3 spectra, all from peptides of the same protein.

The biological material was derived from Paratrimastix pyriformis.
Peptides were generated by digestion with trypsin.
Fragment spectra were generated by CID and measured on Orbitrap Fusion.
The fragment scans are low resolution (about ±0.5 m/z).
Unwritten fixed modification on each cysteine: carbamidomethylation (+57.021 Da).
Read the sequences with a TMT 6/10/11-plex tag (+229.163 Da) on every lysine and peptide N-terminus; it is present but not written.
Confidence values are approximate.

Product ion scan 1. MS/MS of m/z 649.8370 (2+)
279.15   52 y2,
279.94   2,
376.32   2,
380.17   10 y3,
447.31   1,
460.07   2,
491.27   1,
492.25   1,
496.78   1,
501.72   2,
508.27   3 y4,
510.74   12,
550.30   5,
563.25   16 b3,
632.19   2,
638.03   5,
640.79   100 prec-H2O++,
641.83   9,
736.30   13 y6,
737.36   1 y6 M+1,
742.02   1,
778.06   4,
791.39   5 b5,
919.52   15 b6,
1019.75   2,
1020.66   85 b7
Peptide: GYLPMQTPY
Conf.: very strong

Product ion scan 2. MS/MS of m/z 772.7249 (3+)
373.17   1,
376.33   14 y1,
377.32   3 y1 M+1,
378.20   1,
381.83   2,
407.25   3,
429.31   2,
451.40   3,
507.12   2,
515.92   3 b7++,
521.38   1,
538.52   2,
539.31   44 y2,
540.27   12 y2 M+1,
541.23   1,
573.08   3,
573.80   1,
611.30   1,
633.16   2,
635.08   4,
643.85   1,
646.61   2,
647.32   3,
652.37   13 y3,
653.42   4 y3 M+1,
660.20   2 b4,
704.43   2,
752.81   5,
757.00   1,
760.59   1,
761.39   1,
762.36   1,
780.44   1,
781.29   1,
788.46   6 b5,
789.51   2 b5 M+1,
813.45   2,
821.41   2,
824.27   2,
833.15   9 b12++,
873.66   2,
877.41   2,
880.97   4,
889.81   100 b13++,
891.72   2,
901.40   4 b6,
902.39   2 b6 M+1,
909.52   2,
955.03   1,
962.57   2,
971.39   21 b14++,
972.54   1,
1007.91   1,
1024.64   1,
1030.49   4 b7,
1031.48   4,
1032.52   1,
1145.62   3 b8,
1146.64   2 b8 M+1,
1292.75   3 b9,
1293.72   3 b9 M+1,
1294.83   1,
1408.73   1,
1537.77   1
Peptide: AQCAQLEDFDEQLYK
Conf.: very strong

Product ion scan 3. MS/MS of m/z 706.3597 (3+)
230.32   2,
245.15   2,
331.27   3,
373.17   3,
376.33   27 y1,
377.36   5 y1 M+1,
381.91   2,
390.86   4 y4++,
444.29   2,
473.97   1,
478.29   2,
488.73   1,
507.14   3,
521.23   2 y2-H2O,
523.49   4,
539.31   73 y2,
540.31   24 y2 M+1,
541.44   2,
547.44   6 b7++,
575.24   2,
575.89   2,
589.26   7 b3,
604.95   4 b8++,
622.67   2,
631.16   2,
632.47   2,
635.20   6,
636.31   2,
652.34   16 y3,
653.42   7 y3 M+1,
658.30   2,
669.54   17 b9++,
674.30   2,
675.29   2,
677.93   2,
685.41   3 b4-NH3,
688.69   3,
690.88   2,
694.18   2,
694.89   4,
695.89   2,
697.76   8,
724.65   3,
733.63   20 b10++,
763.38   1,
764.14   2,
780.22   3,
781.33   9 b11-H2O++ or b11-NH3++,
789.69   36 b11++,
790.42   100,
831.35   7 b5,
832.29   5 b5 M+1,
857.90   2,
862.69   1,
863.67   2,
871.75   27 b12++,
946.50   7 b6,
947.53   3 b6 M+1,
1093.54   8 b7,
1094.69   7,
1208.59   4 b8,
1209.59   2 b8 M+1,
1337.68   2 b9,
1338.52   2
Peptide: CAQLEDFDEQLYK
Conf.: very strong

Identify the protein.
serine--tRNA ligase (PAPYR_8621, A0ABQ8UAB9).

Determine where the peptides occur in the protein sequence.
GYLPMQTPY (220-228), AQCAQLEDFDEQLYK (236-250), CAQLEDFDEQLYK (238-250).

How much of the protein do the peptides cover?
Covered residues: 24/519 (5%).